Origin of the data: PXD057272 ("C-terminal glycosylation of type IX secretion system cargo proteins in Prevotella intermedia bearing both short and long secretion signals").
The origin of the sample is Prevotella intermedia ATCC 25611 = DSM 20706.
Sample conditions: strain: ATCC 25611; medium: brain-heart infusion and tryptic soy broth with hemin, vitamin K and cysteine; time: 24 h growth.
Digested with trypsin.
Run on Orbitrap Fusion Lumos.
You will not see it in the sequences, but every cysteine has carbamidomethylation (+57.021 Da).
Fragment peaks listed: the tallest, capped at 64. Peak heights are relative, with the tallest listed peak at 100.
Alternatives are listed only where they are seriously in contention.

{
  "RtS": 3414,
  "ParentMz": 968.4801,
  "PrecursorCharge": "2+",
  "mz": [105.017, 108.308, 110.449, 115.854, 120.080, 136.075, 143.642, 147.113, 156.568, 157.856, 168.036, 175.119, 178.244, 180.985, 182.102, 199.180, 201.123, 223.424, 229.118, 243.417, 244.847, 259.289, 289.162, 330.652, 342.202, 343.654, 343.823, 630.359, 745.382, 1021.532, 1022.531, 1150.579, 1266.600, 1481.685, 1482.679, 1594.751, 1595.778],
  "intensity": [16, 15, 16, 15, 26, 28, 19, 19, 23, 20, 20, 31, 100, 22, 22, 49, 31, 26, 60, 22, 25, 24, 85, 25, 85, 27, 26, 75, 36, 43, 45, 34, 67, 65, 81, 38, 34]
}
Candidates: {"LDLLSEDEYLDILDNR": "very high, 99%"}
Modified residues: none | Elemental formula: C84H134N20O32 | Monoisotopic mass: 1934.9473 Da | Precursor error: -0.9 ppm | Explained intensity: 53% | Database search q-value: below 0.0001 | From protein: DNA-directed RNA polymerase subunit beta' (rpoC, A0A2G9IHY2) | Protein positions: 166-181 | Organism: Prevotella intermedia | Neutral mass: 1934.946 Da
Matched peaks: 175.119 = y_1; 289.162 = y_2; 630.359 = y_5; 745.382 = y_6; 1021.532 = y_8; 1150.579 = y_9; 1481.685 = y_12; 1594.751 = y_13; 229.118 = b_2; 342.202 = b_3; 201.123 = a_2; 136.075 = immonium Y; 1022.531 = y_8 13C; 1482.679 = y_12 13C